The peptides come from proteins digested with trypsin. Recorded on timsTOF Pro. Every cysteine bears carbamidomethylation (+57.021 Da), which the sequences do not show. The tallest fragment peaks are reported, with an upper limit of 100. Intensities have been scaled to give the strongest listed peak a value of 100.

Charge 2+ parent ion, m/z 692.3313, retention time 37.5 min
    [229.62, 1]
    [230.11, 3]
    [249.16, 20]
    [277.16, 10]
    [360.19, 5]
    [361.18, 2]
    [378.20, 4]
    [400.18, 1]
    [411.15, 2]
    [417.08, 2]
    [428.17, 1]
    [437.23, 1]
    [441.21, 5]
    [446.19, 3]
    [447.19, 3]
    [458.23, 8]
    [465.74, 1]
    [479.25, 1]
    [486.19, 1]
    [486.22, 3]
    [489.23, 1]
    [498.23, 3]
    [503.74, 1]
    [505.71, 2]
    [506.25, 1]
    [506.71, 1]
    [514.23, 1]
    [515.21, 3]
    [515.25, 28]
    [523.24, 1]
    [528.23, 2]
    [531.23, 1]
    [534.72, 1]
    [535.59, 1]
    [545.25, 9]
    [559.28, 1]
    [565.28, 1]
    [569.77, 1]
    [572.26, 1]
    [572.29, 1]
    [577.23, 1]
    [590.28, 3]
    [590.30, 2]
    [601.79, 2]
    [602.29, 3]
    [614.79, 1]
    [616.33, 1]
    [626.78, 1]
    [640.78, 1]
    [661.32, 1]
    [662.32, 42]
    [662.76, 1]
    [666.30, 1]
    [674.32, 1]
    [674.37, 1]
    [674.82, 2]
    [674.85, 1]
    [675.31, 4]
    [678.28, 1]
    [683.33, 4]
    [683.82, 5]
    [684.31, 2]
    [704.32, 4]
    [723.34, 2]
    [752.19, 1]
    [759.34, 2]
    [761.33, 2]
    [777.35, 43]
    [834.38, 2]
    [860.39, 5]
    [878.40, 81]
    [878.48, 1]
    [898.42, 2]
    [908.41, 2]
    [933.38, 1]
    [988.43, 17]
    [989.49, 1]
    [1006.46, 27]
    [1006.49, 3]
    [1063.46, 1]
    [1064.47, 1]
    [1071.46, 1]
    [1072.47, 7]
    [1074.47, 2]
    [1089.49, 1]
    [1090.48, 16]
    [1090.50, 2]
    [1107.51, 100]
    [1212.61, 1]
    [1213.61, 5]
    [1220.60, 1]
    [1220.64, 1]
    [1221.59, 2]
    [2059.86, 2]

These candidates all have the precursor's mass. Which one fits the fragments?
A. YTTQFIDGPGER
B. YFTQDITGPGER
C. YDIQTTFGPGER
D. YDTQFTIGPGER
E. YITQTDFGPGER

The answer is E.

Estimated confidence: firm
Fragment matches:
- int TQ, 230.11
- a2+, 249.16
- b2+, 277.16
- b3-H2O+, 360.19
- y3+, 361.18
- b3+, 378.20
- y4-NH3+, 441.21
- int TQTD, 446.19
- y4+, 458.23
- b4-NH3+, 489.23
- y5-NH3+, 498.23
- y9++, 503.74
- b4+, 506.25
- y5+, 515.25
- y10-H2O++, 545.25
- b5-NH3+, 590.28
- y11-H2O++, 601.79
- y11-NH3++, 602.29
- y6+, 662.32
- prec-H2O++, 683.33
- prec-NH3++, 683.82
- b6-H2O+, 704.32
- y7-H2O+, 759.34
- y7+, 777.35
- y8-H2O+, 860.39
- y8+, 878.40
- b8-H2O+, 908.41
- y9-H2O+, 988.43
- y9+, 1006.46
- b10-NH3+, 1063.46
- y10-H2O+, 1089.49
- y10-NH3+, 1090.48
- y10+, 1107.51
- y11+, 1220.60